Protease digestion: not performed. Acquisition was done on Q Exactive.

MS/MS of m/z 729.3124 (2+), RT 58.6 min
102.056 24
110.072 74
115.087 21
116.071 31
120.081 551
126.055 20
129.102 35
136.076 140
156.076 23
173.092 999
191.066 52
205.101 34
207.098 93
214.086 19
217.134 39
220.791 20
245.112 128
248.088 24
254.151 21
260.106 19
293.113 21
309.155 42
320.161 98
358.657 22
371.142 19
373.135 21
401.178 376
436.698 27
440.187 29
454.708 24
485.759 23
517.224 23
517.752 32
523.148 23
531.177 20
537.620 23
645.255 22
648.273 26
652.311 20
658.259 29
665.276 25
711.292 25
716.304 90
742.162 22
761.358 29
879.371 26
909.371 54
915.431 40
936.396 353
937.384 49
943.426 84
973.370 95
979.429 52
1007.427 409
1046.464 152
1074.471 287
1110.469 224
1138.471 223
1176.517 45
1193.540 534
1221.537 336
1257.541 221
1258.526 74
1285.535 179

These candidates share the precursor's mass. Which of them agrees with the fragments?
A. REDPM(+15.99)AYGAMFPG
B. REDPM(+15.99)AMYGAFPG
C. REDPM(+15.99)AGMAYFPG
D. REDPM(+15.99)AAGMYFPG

REDPM(+15.99)AYGAMFPG, listed as A. The counts of b and y ions that match are 11 for A, 8 for B, 8 for C and 8 for D.

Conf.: very high
Identified fragments: 173.09 [y2], 120.08 [F immonium], 1007.43 [b9], 401.18 [b3], 936.40 [b8], 1221.54 [b11-CH4SO], 1074.47 [b10-CH4SO], 1110.47 [a10], 1138.47 [b10], 1257.54 [a11], 1285.54 [b11], 136.08 [Y immonium], 320.16 [y3], 716.30 [b6], 943.43 [b9-CH4SO], 979.43 [a9], 440.19 [b7^2], 879.37 [b7], 102.06 [E immonium], 358.66 [b6^2], 260.11 [int. GAM]